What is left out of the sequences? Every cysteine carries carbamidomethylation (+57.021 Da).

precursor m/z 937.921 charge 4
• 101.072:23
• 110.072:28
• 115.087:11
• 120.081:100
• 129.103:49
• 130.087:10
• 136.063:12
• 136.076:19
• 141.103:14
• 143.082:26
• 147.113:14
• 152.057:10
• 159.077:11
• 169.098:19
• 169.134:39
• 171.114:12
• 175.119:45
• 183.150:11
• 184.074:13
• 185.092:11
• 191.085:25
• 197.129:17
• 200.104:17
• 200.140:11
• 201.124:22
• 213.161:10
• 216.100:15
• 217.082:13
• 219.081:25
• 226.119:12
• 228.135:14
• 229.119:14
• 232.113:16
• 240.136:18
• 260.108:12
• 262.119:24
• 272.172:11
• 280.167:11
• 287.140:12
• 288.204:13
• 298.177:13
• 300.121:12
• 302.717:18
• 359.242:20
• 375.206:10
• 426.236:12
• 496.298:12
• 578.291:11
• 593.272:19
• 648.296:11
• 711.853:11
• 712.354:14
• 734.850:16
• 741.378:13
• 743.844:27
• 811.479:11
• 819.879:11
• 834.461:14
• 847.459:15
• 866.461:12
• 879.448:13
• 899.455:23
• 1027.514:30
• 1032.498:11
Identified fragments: no ion series assigned
Hits: no peptide assigned
Precursor neutral mass: 3747.655 Da

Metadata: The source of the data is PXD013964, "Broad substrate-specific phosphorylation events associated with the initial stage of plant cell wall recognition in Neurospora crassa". Origin (species): Neurospora crassa. The sample: strain: FGSC 2489; genotype: wild type; medium: Vogel's salts, pre-grown on 2% sucrose; treatment: cellobiose; dose: 0.5%; time: 2 minute; extract: IMAC phosphopeptide enrichment. The instrument was Q Exactive.